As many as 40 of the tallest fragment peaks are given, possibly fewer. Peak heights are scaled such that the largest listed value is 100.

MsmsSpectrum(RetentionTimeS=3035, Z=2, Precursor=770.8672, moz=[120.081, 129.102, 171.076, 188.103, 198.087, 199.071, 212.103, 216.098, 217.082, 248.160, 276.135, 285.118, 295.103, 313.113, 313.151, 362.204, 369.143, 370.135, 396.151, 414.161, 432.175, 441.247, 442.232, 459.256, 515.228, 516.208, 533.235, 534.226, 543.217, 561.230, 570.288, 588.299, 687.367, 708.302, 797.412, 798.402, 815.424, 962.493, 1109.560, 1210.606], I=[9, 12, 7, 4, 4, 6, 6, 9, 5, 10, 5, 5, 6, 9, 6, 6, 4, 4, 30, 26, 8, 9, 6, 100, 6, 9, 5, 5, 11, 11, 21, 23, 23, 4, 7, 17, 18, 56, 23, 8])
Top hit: ESNTFFQVEPNTK
Reliability: near certain
Could also be: -
Modified residues: none; Formula: C68H101N17O24; Precursor error: -0.4 ppm; Bonds covered: 10 of 12; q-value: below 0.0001; Measured neutral mass: 1539.720 Da; Order not fixed by the main ion series: E1-S2, T12-K13
Explained peaks:
  120.081 immonium F
  129.102 y1-H2O
  188.103 NT-CO internal
  198.087 NT-H2O internal
  199.071 b2-H2O
  212.103 PN internal
  216.098 NT internal
  217.082 b2
  248.160 y2
  276.135 FQ internal
  313.113 b3-H2O
  313.151 PNT internal
  362.204 y3
  414.161 b4-H2O
  432.175 b4
  441.247 y4-H2O
  442.232 y4-NH3
  459.256 y4
  561.230 b5-H2O
  570.288 y5-H2O
  588.299 y5
  687.367 y6
  708.302 b6-H2O
  797.412 y7-H2O
  798.402 y7-NH3
  815.424 y7
  962.493 y8
  1109.560 y9
  1210.606 y10

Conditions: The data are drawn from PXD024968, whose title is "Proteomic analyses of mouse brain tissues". This one is from Mus musculus. Enzymatic digestion was performed using trypsin. MS/MS on Q Exactive HF, fragmentation by HCD.